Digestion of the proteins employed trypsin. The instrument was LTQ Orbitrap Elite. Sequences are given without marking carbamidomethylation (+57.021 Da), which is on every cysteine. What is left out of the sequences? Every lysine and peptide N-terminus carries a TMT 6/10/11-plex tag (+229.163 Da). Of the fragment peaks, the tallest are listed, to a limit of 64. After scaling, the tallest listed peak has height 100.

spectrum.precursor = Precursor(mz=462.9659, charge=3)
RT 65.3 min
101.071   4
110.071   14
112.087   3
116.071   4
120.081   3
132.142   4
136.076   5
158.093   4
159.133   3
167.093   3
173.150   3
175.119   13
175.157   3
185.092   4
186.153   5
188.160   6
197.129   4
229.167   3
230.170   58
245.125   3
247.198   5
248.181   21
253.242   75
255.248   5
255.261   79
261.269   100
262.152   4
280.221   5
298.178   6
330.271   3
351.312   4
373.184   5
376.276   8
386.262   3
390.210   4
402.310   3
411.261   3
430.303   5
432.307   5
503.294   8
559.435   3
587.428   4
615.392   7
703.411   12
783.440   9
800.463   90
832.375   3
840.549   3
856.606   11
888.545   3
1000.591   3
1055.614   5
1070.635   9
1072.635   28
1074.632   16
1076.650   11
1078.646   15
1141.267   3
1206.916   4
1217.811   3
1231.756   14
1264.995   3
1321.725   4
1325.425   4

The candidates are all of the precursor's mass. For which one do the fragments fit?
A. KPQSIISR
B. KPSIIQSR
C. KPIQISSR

Pick B, KPSIIQSR.

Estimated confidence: 99%
Labelled peaks:
imm(Q)	101.071
imm(R-17)	112.087
y1-17	158.093
y1	175.119
tag ion	230.170
y2-17	245.125
y2	262.152
internal PSI	298.178
y3-17	373.184
b3(2+)	386.262
y3	390.210
internal PSII	411.261
y4	503.294
a1	559.435
b1	587.428
y6	703.411
y7-17	783.440
y7	800.463